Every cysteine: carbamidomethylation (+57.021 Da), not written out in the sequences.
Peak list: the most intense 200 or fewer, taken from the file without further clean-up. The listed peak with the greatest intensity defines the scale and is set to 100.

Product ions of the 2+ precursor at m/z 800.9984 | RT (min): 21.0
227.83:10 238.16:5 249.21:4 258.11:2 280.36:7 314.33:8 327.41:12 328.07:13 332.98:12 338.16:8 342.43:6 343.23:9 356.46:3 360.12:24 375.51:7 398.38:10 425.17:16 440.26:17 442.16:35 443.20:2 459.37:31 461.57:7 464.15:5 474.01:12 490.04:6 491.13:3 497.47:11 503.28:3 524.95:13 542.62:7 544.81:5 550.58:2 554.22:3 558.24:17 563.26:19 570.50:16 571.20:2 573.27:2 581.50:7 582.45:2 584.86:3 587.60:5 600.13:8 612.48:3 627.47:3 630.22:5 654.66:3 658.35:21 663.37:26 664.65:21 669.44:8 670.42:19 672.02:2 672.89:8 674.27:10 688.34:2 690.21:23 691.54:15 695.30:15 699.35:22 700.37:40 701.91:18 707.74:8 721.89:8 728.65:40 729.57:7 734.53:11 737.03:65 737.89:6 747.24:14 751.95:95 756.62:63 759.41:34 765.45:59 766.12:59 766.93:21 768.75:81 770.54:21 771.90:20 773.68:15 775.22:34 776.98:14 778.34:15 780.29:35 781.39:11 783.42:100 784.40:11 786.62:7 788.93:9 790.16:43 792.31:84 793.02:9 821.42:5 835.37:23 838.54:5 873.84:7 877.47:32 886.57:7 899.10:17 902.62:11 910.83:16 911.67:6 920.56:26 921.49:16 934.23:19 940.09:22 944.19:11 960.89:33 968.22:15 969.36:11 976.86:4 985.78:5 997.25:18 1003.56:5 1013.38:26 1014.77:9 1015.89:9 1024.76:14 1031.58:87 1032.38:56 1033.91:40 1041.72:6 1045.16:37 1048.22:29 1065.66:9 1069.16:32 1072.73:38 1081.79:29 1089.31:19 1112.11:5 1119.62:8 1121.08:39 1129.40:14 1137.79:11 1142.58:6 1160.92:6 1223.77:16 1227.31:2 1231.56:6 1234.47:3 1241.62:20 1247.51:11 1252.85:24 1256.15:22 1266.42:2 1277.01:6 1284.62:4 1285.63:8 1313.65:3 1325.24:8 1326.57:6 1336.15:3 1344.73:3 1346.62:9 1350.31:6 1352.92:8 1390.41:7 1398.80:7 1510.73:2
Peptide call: KKNAKPLSFKVGVGK
ID confidence: very high
Mods: none | Chemical formula: C74H129N21O18 | Theoretical neutral mass: 1599.9824 Da | Precursor error: -0.1 ppm | Explained intensity: 20% | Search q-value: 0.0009 | Protein match: Peptidyl-prolyl cis-trans isomerase FKBP3 (FKBP3, Q00688) | Location: 156-170 | Measured neutral mass: 1599.982 Da | Order not shown by the fragments: N3-A4, P6-L7, F9-K10, G12-K15
Fragment annotation: 343.23 [a3] | 360.12 [y4] | 425.17 [b4-NH3] | 442.16 [b4] | 443.20 [b4 M+1] | 459.37 [y5] | 570.50 [b5] | 672.89 [y13++] | 734.53 [y7] | 737.03 [y14++] | 780.29 [b7] | 781.39 [b7 M+1] | 792.31 [precursor-H2O++] | 821.42 [y8] | 1031.58 [y10] | 1032.38 [y10 M+1] | 1223.77 [b11-H2O] | 1241.62 [b11] | 1344.73 [y13]

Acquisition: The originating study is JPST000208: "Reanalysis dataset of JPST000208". The sample is from Homo sapiens. Conditions of this sample: material: cultured cells; health: colorectal cancer; mixed cell lines: SW480 (non-metastatic) and SW620 (metastatic). Digestion was done with trypsin. Spectra from LTQ Orbitrap Velos. Fragment tolerance: 0.5 m/z.